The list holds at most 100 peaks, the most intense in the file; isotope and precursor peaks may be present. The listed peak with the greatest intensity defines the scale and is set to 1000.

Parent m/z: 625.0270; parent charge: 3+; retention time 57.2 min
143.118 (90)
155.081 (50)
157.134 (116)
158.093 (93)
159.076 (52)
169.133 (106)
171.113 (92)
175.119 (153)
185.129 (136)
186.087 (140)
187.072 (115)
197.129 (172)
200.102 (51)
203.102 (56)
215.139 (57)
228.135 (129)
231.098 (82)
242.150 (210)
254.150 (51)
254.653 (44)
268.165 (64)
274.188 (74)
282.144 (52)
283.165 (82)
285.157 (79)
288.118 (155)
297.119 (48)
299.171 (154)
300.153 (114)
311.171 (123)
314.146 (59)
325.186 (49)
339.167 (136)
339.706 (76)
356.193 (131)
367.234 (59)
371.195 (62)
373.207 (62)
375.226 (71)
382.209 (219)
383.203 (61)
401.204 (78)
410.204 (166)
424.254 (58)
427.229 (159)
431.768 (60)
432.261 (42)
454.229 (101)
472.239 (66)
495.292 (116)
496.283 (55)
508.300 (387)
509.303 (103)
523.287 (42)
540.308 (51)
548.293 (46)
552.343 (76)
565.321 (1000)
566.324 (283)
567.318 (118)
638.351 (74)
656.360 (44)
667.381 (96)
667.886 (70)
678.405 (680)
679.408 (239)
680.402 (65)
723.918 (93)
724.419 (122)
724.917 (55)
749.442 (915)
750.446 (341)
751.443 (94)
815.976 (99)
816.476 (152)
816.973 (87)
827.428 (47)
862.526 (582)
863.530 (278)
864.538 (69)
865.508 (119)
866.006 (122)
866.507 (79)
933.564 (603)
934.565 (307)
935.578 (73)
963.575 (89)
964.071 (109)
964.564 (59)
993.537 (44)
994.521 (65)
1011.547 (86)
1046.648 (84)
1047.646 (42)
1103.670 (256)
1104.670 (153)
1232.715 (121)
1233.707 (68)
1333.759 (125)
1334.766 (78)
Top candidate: AGLNALTEGLALALGPHVR
Chance of being right: 99%
Mods: none
Elemental formula: C83H141N25O24
Theoretical neutral mass: 1872.0581 Da
Precursor mass error: +0.6 ppm
Intensity explained: 78%
Precursor neutral mass: 1872.059 Da
Residues whose order the peaks leave open: A1-L3, P16-H17
Ion assignments: 175.119 is y1+; 274.188 is y2+; 508.300 is y4+; 565.321 is y5+; 283.165 is y5++; 678.405 is y6+; 339.706 is y6++; 749.442 is y7+; 375.226 is y7++; 862.526 is y8+; 431.768 is y8++; 933.564 is y9+; 1046.648 is y10+; 1103.670 is y11+; 552.343 is y11++; 1232.715 is y12+; 1333.759 is y13+; 667.381 is y13++; 242.150 is b3+; 356.193 is b4+; 427.229 is b5+; 827.428 is b9+; 1011.547 is b11+; 158.093 is y1-NH3+; 548.293 is y5-NH3+; 339.167 is b4-NH3+; 410.204 is b5-NH3+; 523.287 is b6-NH3+; 993.537 is b11-H2O+; 994.521 is b11-NH3+; 143.118 is int GL-CO; 155.081 is int GP; 157.134 is int AL-CO; 159.076 is int EG-CO; 171.113 is int GL; 185.129 is int AL; 186.087 is int NA; 187.072 is int EG; 197.129 is int LT-H2O; 203.102 is int TE-CO; 215.139 is int LT; 228.135 is int LN; 231.098 is int TE; 268.165 is int LGP; 282.144 is int EGL-H2O; 285.157 is int GLN; 288.118 is int TEG; 299.171 is int LNA; 300.153 is int EGL; 371.195 is int EGLA; 401.204 is int LTEG; 509.303 is y4+ iso1; 566.324 is y5+ iso1; 667.886 is y13++ iso1; 679.408 is y6+ iso1; 750.446 is y7+ iso1; 751.443 is y7+ iso2; 863.530 is y8+ iso1; 864.538 is y8+ iso2; 934.565 is y9+ iso1; 1047.646 is y10+ iso1; 1104.670 is y11+ iso1; 1334.766 is y13+ iso1

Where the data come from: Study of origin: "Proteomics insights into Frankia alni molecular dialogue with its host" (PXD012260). Organism(s): Frankia alni ACN14a. Sample details: strain: ACN14a. Proteolytic enzyme: trypsin. MS instrument: Q Exactive.